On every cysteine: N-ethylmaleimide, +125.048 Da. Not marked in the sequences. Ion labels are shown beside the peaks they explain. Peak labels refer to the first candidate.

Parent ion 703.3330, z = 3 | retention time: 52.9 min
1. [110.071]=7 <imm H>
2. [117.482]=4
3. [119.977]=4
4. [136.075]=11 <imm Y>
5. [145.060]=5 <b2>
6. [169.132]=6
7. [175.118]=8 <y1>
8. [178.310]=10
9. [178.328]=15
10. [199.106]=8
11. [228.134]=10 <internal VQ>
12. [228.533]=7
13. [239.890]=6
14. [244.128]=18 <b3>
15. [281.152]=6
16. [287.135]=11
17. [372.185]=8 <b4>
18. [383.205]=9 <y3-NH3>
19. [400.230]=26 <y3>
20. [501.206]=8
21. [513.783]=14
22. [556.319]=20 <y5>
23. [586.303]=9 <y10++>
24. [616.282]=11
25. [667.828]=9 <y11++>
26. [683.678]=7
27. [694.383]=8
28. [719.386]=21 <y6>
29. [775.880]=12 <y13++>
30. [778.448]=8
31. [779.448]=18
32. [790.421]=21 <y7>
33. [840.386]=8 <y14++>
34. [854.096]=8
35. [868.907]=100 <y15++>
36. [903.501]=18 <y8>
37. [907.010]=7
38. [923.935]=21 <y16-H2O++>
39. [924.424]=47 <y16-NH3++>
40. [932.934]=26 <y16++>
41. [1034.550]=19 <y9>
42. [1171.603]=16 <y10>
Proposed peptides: {"SGVQGETDYHMLAYGVPQR": "99%"}
Elemental formula: C91H138N26O30S
Precursor error: -1.0 ppm
Intensity explained: 73%
Bonds covered: 14 of 18
Protein: Chromatin modification-related protein (FGENESH: predicted gene_14.53, A0A0K3CPL6)
Protein's organism: Rhodotorula toruloides
Specificity: one end was not made by the enzyme
Order not fixed by the main ion series: S1-G2, T7-D8, G15-V16, P17-Q18

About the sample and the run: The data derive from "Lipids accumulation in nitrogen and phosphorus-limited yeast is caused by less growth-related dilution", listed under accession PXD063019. Organisms in this study: Yarrowia lipolytica and Rhodotorula toruloides. Proteins were digested with trypsin. Fragmentation was done with HCD.